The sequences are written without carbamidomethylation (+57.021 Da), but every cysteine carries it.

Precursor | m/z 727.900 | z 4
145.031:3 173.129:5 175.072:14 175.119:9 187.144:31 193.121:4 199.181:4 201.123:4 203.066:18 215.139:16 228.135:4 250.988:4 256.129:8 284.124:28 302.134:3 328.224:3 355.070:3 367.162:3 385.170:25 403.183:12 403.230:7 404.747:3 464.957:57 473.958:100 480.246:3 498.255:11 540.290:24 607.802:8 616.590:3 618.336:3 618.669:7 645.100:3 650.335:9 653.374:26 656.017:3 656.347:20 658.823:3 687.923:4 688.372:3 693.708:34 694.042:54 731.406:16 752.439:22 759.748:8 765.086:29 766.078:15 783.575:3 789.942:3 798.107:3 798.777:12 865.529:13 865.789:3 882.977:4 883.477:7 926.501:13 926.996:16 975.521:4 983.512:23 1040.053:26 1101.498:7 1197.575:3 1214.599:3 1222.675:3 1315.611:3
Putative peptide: VSKDSVTILNSGEDKIEDILVLHLDR, 90%
Formula: C126H214N34O44
Calculated mass: 2907.5553 Da
Explained intensity: 46%
From protein: Inositol polyphosphate 5-phosphatase OCRL (OCRL, Q01968)
Species: Homo sapiens
Neutral mass: 2907.571 Da
Marked peaks: 175.119 [y1+], 284.124 [internal DSV-H2O], 302.134 [internal DSV], 328.224 [internal TIL], 403.183 [internal DSVT], 403.230 [y3+], 540.290 [y4+], 653.374 [y5+], 656.017 [y17+++], 693.708 [y18+++], 694.042 [y18+++ iso1], 731.406 [y19+++], 752.439 [y6+], 765.086 [y20+++], 789.942 [y13++], 798.107 [y21+++], 865.529 [y7+], 882.977 [y15++], 883.477 [y15++ iso1], 926.501 [y16++], 926.996 [y16++ iso1], 983.512 [y17++], 1040.053 [y18++], 1222.675 [y10+]

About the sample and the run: In terms of species, the sample is from Homo sapiens. Fragmentation = HCD.